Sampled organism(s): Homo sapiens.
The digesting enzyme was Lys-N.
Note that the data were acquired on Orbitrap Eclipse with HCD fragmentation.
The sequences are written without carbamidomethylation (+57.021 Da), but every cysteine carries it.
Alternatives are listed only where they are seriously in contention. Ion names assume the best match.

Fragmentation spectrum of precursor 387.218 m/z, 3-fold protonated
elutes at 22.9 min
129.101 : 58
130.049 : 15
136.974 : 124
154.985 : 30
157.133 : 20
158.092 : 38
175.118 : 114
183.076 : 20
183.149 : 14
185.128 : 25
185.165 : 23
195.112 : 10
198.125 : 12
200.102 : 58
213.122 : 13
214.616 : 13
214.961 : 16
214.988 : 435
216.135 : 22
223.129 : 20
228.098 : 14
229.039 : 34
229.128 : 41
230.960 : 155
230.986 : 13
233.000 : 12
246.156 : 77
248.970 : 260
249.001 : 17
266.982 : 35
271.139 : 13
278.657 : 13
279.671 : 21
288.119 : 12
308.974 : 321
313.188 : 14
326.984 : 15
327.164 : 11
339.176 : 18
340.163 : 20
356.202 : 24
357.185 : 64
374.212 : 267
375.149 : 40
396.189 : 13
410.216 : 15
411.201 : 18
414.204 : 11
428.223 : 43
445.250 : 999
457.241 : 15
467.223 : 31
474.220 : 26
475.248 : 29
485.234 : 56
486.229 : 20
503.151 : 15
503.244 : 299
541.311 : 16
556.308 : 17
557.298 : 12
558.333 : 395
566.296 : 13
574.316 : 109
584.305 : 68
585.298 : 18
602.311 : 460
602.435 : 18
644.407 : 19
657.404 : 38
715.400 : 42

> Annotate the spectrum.
175.12,y1
246.16,y2
374.21,y3
445.25,y4
223.13,y4++
558.33,y5
279.67,y5++
657.40,y6
216.14,b2
503.24,b5
602.31,b6
715.40,b7
158.09,y1-NH3
229.13,y2-NH3
356.20,y3-H2O
357.19,y3-NH3
428.22,y4-NH3
214.62,y4-NH3++
541.31,y5-NH3
198.13,b2-H2O
485.23,b5-H2O
584.31,b6-H2O
475.25,a5
574.32,a6
157.13,internal IA-CO
185.13,internal IA
200.10,internal AQ
271.14,internal AQA
288.12,internal SAE
313.19,internal IAQ
375.15,internal SSAE

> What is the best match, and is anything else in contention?
KSSAEVIAQAR (almost certain)

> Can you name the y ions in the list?
y1, y2, y3, y4, y5 and y6.

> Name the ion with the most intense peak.
Ion: y4. m/z: 445.250. Corresponds to the last 4 residues (AQAR), charge 1+.

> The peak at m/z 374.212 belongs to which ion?
m/z 374.212 corresponds to y3, i.e. the last 3 residues (QAR), charge 1+.

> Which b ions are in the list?
b2, b5, b6 and b7.